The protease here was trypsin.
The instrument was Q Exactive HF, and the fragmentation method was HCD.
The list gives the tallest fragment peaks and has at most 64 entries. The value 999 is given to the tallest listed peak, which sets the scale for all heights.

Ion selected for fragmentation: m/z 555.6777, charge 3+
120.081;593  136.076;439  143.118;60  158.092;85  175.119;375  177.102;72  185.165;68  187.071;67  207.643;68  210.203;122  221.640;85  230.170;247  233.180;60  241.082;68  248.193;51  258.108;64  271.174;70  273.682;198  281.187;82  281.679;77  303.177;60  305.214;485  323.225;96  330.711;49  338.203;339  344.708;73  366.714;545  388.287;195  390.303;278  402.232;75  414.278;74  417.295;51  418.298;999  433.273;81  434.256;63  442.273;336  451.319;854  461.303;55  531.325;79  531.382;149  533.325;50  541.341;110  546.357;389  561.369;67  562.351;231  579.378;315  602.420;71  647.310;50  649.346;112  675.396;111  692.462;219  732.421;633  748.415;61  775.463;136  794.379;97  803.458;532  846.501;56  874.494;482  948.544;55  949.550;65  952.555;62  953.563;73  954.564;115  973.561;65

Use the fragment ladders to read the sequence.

The precursor has m/z 555.6777 and charge 3+, which gives a neutral mass of 1664.011 Da.

The y-ion series, read from the C-terminus, with a start of 19.018 (water plus a proton):
y1 451.319: +432.301 = K(+304.21)
y2 579.378: +128.059 = Q
y3 692.462: +113.084 = L/I
How far from the last y ion to MH+? 972.56 = an unread stretch

b series | from N-terminus | start H+ (1.007):
b1 418.298: +417.291 = L/I with the terminal +304.21
b2 546.357: +128.059 = Q
b3 675.396: +129.039 = E
b4 732.421: +57.025 = G
b5 803.458: +71.037 = A
b6 874.494: +71.036 = A
b7 973.561: +99.067 = V
Remaining mass between the last b ion and MH+ - H2O: 673.45 = an unread stretch

The match is the peptide (tmtpro)-IQEGAAVLQK(tmtpro). Its calculated mass is 1664.012 Da. These steps cannot tell L from I.

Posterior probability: 0.99
Annotated peaks:
ion	m/z
y(1)	451.32
y(2)	579.38
y(3)	692.46
b(1)	418.30
b(2)	546.36
b(3)	675.40
b(4)	732.42
b(5)	803.46
b(6)	874.49
b(7)	973.56
y(2)-H2O	561.37
y(2)-NH3	562.35
y(2)-NH3(2+)	281.68
a(1)	390.30
a(5)	775.46
a(6)	846.50
int. EG	187.07
int. QE	258.11
tag ion	305.21